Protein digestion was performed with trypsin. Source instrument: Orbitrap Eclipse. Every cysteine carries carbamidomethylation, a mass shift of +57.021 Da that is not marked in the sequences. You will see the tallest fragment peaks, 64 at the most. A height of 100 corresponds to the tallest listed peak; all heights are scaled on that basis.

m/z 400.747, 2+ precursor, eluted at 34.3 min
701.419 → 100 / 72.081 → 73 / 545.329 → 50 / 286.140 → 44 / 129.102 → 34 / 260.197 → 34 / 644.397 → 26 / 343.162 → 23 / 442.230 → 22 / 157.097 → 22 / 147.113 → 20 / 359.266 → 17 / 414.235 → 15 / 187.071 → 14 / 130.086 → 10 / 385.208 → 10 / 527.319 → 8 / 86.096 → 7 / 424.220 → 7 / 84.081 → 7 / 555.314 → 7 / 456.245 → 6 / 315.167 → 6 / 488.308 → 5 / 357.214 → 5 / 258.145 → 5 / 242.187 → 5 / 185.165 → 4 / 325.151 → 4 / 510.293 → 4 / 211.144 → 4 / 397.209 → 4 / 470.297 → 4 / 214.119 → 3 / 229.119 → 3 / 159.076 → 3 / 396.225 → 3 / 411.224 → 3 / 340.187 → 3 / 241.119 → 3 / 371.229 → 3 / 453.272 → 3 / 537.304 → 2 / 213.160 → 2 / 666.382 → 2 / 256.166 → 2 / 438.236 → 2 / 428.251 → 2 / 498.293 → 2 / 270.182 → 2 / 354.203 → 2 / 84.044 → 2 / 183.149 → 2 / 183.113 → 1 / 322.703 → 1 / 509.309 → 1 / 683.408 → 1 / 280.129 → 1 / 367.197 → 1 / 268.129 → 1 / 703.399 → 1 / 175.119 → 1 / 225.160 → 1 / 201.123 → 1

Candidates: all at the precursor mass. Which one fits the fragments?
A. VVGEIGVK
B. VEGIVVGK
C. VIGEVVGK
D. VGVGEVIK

The answer is D.

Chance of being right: 0.99
Fragment annotation:
| m/z | ion |
|---|---|
| 72.081 | imm V |
| 84.044 | imm E-H2O |
| 84.081 | imm K-NH3 |
| 86.096 | imm L/I |
| 129.102 | a2+ |
| 130.086 | y1-NH3+ |
| 147.113 | y1+ |
| 157.097 | b2+ |
| 159.076 | int. GE-CO |
| 185.165 | int. VI-CO |
| 187.071 | int. GE |
| 201.123 | int. EV-CO |
| 213.160 | int. VI |
| 214.119 | int. GVG |
| 229.119 | int. EV |
| 242.187 | y2-H2O+ |
| 256.166 | b3+ |
| 260.197 | y2+ |
| 268.129 | int. VGE-H2O |
| 286.140 | int. VGE |
| 322.703 | y6++ |
| 343.162 | int. GVGE |
| 359.266 | y3+ |
| 385.208 | int. VGEV |
| 414.235 | a5+ |
| 424.220 | b5-H2O+ |
| 442.230 | b5+ |
| 470.297 | y4-H2O+ |
| 488.308 | y4+ |
| 527.319 | y5-H2O+ |
| 545.329 | y5+ |
| 644.397 | y6+ |
| 683.408 | y7-H2O+ |
| 701.419 | y7+ |